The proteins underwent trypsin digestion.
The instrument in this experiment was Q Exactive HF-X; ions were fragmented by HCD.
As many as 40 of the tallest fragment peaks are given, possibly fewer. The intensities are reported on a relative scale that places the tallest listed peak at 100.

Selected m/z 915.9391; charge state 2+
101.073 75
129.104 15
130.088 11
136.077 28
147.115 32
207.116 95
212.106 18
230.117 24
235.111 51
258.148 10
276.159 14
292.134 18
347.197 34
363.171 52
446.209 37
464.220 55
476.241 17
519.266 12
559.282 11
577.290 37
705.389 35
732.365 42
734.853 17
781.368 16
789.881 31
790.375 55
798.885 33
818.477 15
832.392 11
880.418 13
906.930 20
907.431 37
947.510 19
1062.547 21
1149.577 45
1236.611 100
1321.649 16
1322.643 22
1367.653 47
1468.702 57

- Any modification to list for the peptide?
  No, none to report.

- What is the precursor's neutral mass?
  1829.864 Da, calculated as (m/z − 1.00728) × 2.

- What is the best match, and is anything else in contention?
  AYQTMSSDEIKTEAEK
Posterior probability: 0.99
Could also be: none close

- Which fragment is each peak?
  1236.611 = y11; 207.116 = a2; 101.073 = imm Q; 1468.702 = y13; 790.375 = y14-NH3^2; 464.220 = b4; 363.171 = b3; 235.111 = b2; 1367.653 = y12; 1149.577 = y10; 907.431 = precursor-NH3^2; 577.290 = y5; 446.209 = b4-H2O; 705.389 = y6; 347.197 = y3; 798.885 = y14^2; 147.115 = y1; 789.881 = y14-H2O^2; 136.077 = imm Y; 230.117 = int QT; 1062.547 = y9; 906.930 = precursor-H2O^2; 947.510 = y8; 212.106 = int QT-H2O; 292.134 = int YQ; 734.853 = y13^2; 476.241 = y4; 129.104 = y1-H2O; 818.477 = y7; 276.159 = y2; 880.418 = y15^2; 559.282 = y5-H2O; 130.088 = y1-NH3; 258.148 = y2-H2O

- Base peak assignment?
  m/z 1236.611 is y11: the last 11 residues (SSDEIKTEAEK), charge 1+.

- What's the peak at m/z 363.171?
  Peak at m/z 363.171, assigned b3: the first 3 residues (AYQ), charge 1+.